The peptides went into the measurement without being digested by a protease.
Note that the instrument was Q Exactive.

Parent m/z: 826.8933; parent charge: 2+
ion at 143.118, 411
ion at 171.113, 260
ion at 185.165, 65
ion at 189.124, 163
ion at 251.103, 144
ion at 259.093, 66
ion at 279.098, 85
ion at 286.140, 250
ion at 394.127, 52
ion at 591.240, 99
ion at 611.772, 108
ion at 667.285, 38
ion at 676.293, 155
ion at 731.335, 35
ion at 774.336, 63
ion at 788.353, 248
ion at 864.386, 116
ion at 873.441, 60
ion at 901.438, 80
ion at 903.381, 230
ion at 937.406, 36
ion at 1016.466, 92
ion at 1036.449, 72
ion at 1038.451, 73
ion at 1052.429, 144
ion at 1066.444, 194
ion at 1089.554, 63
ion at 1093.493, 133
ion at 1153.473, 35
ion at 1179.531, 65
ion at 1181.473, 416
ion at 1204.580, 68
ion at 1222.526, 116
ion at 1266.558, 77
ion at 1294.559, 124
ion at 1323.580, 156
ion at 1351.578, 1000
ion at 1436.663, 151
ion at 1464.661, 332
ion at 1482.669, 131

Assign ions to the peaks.
y2 = 189.124 | y10 = 1089.554 | y11 = 1204.580 | y13 = 1482.669 | b2 = 171.113 | b3 = 286.140 | b8 = 864.386 | b10 = 1093.493 | b11 = 1222.526 | b11++ = 611.772 | b12 = 1351.578 | b12++ = 676.293 | b13 = 1464.661 | b12-H2O++ = 667.285 | a2 = 143.118 | a12 = 1323.580 | a13 = 1436.663 | internal DY-CO = 251.103 | internal EE = 259.093 | internal DY = 279.098 | internal DYD = 394.127

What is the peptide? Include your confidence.
  AVDYDGSRTQEEIVA | 99%

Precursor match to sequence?
Error +1.9 ppm vs. calculated m/z 826.8917.

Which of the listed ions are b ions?
b2, b3, b8, b10, b11, b12 and b13.